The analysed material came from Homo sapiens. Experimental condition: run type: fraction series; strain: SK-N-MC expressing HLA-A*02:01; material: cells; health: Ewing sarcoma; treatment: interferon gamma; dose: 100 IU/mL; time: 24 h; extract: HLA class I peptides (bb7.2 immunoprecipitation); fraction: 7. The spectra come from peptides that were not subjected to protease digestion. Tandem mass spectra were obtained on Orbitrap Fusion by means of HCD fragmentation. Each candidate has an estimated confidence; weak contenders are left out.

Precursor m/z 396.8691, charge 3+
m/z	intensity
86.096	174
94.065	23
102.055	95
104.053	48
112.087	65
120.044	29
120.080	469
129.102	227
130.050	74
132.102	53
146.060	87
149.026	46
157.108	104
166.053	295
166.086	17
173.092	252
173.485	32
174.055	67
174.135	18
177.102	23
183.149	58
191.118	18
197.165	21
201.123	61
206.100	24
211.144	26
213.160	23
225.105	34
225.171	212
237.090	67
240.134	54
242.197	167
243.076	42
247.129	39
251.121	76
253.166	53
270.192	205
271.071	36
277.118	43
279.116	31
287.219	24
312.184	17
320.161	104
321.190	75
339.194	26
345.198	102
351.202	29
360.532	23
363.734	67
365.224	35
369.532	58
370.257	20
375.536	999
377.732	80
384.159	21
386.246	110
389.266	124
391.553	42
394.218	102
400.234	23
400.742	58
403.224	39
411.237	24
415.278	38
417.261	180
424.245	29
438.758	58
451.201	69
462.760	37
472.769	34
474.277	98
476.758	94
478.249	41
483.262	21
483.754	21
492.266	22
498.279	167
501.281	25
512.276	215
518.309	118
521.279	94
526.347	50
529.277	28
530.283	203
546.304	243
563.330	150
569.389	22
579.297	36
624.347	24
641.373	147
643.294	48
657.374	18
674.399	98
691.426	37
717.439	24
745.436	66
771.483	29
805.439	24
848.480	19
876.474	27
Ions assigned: 375.54: precursor-CH4SO+++, 120.08: Imm-F, 166.05: y1, 173.09: y2-CH4SO, 546.30: b4, 512.28: b8++, 270.19: b2, 417.26: b3, 86.10: Imm-L/I, 242.20: a2, 389.27: a3, 518.31: a4, 320.16: y3-CH4SO, 394.22: b6-H2O++, 674.40: b5, 102.06: Imm-E, 476.76: b7++, 451.20: y7-H2O++, 237.09: y2, 112.09: Imm-R-NH3, 253.17: b2-NH3, 104.05: Imm-M, 643.29: y5, 478.25: int. KMFA, 403.22: b6++, 579.30: y5-CH4SO, 529.28: b4-NH3, 805.44: b6, 400.23: b3-NH3, 384.16: y3, 657.37: b5-NH3
Rank 1: RIFEKMFAM[Oxidation]
P(correct): 99%
Mods: oxidation on M9
Intensity explained: 54%
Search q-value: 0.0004
Source protein: Nck-associated protein 1-like (NCKAP1L, P55160)
Protein positions: 546-554
Protein's organism: Homo sapiens
Precursor neutral mass: 1187.585 Da